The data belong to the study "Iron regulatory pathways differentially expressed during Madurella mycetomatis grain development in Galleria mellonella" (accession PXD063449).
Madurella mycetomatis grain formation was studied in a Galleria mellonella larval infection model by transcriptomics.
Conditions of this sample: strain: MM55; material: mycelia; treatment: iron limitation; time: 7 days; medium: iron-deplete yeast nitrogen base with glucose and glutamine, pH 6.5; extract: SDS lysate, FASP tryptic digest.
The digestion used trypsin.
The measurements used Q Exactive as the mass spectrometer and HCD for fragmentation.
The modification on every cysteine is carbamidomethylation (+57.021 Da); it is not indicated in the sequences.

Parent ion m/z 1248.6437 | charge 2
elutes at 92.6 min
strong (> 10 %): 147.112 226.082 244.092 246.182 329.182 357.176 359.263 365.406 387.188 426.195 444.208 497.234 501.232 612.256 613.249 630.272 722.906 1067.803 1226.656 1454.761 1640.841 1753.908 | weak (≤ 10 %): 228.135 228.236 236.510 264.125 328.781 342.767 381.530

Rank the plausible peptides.
(+42.01)-SNLSADLLWEVSRPYNSYLVK (prob. 99%)

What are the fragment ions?
y1 147.112, b2-H2O 226.082, NL internal 228.135, b2 244.092, y2 246.182, a3 329.182, b3 357.176, y3 359.263, LSAD internal 387.188, b4-H2O 426.195, b4 444.208, b5-H2O 497.234, b6-H2O 612.256, b6-NH3 613.249, b6 630.272, y10 1226.656, y12 1454.761, y13 1640.841

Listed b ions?
b2, b3, b4 and b6.